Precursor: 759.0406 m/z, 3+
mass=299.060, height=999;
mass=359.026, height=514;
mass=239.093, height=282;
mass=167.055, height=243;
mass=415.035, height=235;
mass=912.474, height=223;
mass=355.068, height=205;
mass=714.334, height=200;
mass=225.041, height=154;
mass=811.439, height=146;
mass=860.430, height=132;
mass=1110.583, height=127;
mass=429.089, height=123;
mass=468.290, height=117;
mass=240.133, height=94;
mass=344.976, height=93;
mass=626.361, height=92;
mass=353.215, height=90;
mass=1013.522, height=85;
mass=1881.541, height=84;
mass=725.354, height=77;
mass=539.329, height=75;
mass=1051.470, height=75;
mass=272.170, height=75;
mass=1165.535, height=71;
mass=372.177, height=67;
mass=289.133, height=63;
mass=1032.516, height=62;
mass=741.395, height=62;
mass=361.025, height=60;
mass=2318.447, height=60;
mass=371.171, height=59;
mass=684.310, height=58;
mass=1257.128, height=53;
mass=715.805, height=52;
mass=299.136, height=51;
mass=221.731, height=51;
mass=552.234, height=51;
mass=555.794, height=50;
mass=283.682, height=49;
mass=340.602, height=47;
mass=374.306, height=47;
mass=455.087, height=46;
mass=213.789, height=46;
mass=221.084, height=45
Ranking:
- SSGKHDIYYNPTTGQSAPVPR	confident
Mods: none; Molecular formula: C99H151N29O33; Monoisotopic mass: 2274.1029 Da; Mass error: -1.3 ppm; Intensity explained: 21%; Cleavages seen: 10 of 20; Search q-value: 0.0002; Species: Nitrospira moscoviensis; Residues the ladder does not order: S1-I7, G14-Q15, P18-V19, P20-R21
Marked peaks:
mass=299.060, height=999 <unknown>;
mass=359.026, height=514 <unknown>;
mass=239.093, height=282 <unknown>;
mass=167.055, height=243 <unknown>;
mass=415.035, height=235 <unknown>;
mass=912.474, height=223 <y9>;
mass=355.068, height=205 <unknown>;
mass=714.334, height=200 <unknown>;
mass=225.041, height=154 <unknown>;
mass=811.439, height=146 <y8>;
mass=860.430, height=132 <unknown>;
mass=1110.583, height=127 <y11>;
mass=429.089, height=123 <unknown>;
mass=468.290, height=117 <y4>;
mass=240.133, height=94 <unknown>;
mass=344.976, height=93 <unknown>;
mass=626.361, height=92 <y6>;
mass=353.215, height=90 <unknown>;
mass=1013.522, height=85 <y10>;
mass=1881.541, height=84 <unknown>;
mass=725.354, height=77 <b7>;
mass=539.329, height=75 <y5>;
mass=1051.470, height=75 <b9>;
mass=272.170, height=75 <y2>;
mass=1165.535, height=71 <b10>;
mass=372.177, height=67 <unknown>;
mass=289.133, height=63 <unknown>;
mass=1032.516, height=62 <unknown>;
mass=741.395, height=62 <unknown>;
mass=361.025, height=60 <unknown>;
mass=2318.447, height=60 <unknown>;
mass=371.171, height=59 <unknown>;
mass=684.310, height=58 <unknown>;
mass=1257.128, height=53 <unknown>;
mass=715.805, height=52 <unknown>;
mass=299.136, height=51 <unknown>;
mass=221.731, height=51 <unknown>;
mass=552.234, height=51 <unknown>;
mass=555.794, height=50 <y11(2+)>;
mass=283.682, height=49 <unknown>;
mass=340.602, height=47 <unknown>;
mass=374.306, height=47 <unknown>;
mass=455.087, height=46 <unknown>;
mass=213.789, height=46 <unknown>;
mass=221.084, height=45 <unknown>

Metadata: organism=Nitrospira moscoviensis. Sample conditions: run type: fraction series; strain: M-1; genome: NZ_CP011801.1; material: cells; medium: NOB mineral salts medium with nitrite; setting: membrane bioreactor, steady state; extract: soluble protein fraction, high pH reversed-phase fractionated; fraction: high pH fraction 3. Enzymatic digestion was performed using trypsin. Recorded on Q Exactive.